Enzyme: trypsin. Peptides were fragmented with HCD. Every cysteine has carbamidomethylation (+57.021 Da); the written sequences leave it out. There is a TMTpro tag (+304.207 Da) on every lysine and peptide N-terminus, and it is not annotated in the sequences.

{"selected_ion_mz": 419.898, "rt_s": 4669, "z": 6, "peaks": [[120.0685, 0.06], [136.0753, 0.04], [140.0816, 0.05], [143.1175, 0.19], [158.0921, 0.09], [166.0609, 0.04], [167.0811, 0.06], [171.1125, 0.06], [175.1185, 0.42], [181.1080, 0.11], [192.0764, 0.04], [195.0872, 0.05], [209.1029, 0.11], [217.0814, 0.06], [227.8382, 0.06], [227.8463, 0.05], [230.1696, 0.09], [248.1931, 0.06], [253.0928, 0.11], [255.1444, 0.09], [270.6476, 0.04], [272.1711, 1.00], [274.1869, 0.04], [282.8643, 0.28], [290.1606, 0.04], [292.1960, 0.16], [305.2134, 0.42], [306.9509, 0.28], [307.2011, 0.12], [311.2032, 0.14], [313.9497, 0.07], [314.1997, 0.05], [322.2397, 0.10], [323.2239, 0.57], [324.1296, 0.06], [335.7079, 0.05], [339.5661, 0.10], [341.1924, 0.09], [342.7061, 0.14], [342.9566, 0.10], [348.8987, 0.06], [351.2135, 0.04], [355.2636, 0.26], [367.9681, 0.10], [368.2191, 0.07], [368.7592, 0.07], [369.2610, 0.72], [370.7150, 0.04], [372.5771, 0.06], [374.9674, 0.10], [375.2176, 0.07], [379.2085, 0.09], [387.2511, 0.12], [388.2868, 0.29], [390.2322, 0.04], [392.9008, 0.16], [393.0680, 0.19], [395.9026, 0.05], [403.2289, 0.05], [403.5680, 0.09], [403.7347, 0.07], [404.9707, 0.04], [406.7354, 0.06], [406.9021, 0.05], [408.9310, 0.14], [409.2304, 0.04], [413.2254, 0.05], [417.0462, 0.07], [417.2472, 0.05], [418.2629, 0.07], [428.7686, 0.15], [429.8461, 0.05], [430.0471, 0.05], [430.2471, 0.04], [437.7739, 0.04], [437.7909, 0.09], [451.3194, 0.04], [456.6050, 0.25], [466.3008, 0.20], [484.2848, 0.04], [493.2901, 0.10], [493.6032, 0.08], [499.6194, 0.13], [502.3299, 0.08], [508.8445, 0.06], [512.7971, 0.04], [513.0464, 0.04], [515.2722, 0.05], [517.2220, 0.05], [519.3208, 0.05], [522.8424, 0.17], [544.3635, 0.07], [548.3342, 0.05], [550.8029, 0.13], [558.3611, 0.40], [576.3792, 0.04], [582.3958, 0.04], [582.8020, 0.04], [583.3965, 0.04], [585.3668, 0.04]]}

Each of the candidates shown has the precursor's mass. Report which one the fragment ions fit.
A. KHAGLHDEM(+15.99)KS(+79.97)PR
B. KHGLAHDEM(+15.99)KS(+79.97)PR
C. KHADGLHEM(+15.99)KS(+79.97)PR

B (KHGLAHDEM(+15.99)KS(+79.97)PR). b and y ions that find a matching peak: 10 for A, 14 for B and 7 for C.

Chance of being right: 0.99
Explained peaks:
- y1-NH3, 158.09
- y1, 175.12
- y2-NH3, 255.14
- y2, 272.17
- b2^3, 292.20
- whole tag, 305.21
- b3^3, 311.20
- internal AHD, 324.13
- y3-H3PO4, 341.19
- b4^3, 348.90
- b1^2, 369.26
- b5^3, 372.58
- internal HGLA, 379.21
- y4-H3PO4^2, 387.25
- parent-H3PO4^6, 403.57
- parent-H3PO4^6 M+1, 403.73
- parent-CH4SO^6, 409.23
- b6^3, 418.26
- b2^2, 437.79
- b7^3, 456.61
- b3^2, 466.30
- b8^3, 499.62
- b4^2, 522.84
- b5^2, 558.36
- y7-H3PO4^2, 582.80